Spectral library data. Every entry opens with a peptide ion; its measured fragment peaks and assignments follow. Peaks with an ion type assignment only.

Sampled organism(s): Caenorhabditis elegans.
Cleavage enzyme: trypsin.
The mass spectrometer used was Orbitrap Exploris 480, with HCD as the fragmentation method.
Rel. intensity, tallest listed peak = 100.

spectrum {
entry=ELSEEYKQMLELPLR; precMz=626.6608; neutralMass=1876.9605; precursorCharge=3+
ProductMz	Int. %	assignment
136.075	54	imm Y
175.119	54	y1
215.138	100	a2
385.254	57	y3
498.335	56	y4
564.335	42	y9^2+
740.455	51	y6
818.423	49	y13^2+
871.501	42	y7
999.562	66	y8
}
Match probability: 99%

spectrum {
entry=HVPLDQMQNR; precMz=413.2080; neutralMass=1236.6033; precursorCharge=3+
ProductMz	Int. %	assignment
158.091	6	y1-NH3
175.118	33	y1
209.139	58	a2
237.133	100	b2
244.092	6	internal DQ
272.133	8	y2-NH3
281.652	10	b5^2+
289.159	28	y2
326.170	9	internal PLD
334.185	8	b3
400.192	27	y3-NH3
417.218	78	y3
447.268	31	b4
548.256	66	y4
562.299	21	b5
659.291	28	y5-NH3
676.315	14	y5
690.352	18	b6
}
Match probability: 99%

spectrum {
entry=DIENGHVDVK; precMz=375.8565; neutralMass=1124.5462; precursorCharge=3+
ProductMz	Int. %	assignment
129.102	56	y1-H2O
130.086	35	y1-NH3
147.112	45	y1
201.122	100	a2
228.170	5	y2-H2O
229.118	7	b2
246.180	45	y2
299.172	4	y5^2+
327.684	3	y6^2+
352.159	3	internal HVD
361.205	5	y3
384.702	5	y7^2+
409.181	7	internal GHVD
440.219	13	y8-H2O^2+
449.221	5	y8^2+
460.275	5	y4
654.357	5	y6
768.396	5	y7
}
Match probability: 99%

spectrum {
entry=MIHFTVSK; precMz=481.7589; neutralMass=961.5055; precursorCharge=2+
ProductMz	Int. %	assignment
120.080	21	imm F
129.102	91	y1-H2O
130.086	37	y1-NH3
147.112	50	y1
217.136	100	a2
234.143	33	y2
359.696	92	y6^2+
382.190	29	b3
416.242	12	y7^2+
434.259	23	y4
581.326	42	y5
630.303	11	b5
718.384	66	y6
}
Match probability: 99%